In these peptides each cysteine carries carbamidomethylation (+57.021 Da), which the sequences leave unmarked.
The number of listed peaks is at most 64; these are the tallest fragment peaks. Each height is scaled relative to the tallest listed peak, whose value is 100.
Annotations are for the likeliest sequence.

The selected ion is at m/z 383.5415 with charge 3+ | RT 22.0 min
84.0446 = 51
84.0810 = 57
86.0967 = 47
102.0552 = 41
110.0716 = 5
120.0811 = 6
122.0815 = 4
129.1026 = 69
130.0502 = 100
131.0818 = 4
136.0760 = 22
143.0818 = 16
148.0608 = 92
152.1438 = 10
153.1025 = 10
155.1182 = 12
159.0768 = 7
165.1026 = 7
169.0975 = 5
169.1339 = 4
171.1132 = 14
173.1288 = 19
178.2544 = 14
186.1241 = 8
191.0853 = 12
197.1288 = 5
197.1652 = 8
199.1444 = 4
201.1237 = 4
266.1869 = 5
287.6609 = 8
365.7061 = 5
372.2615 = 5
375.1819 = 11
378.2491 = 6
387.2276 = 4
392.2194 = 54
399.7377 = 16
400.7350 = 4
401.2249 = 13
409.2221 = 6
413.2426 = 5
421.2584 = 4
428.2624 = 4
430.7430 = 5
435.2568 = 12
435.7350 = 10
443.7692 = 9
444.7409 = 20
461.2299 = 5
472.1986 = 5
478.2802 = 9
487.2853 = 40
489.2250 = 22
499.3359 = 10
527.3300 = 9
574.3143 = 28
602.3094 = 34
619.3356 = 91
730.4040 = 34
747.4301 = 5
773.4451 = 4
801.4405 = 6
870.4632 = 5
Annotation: [(130.0502, "y1-H2O"), (148.0608, "y1"), (84.0810, "imm(K-NH3)"), (392.2194, "b7-H2O^2+"), (84.0446, "imm(E-H2O)"), (86.0967, "imm(L/I)"), (102.0552, "imm(E)"), (602.3094, "b5"), (730.4040, "b6"), (574.3143, "a5"), (489.2250, "b4"), (444.7409, "b8^2+"), (173.1288, "int. SL-CO"), (401.2249, "b7^2+"), (191.0853, "a2"), (375.1819, "b3"), (435.7350, "b8-H2O^2+"), (159.0768, "int. AS"), (801.4405, "b7"), (870.4632, "b8-H2O"), (365.7061, "b6^2+"), (461.2299, "a4"), (472.1986, "b4-NH3"), (201.1237, "int. SL"), (773.4451, "a7"), (131.0818, "int. AS-CO")]
Ranking:
  SMRNLKASLE [99%]
Molecular formula: C47H85N15O16S; Share of listed intensity explained: 59%; Bond coverage: 7 of 9; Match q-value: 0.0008; Source protein: Keratin, type I cytoskeletal 18 (KRT18, P05783); Residues: 312-321; Neutral mass: 1147.603 Da; Order taken from the database: S1-R3

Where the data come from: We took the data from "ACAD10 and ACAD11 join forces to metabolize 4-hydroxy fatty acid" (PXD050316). Sample species: Homo sapiens. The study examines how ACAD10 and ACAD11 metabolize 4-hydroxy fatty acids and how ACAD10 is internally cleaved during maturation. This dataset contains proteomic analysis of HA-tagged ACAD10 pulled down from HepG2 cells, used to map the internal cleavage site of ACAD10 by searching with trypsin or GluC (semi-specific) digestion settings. The sample: material: cell lysate affinity pull-down; extract: anti-HA pull-down. Proteolytic enzyme: Glu-C. The instrument in this experiment was Orbitrap Fusion Lumos; ions were fragmented by HCD.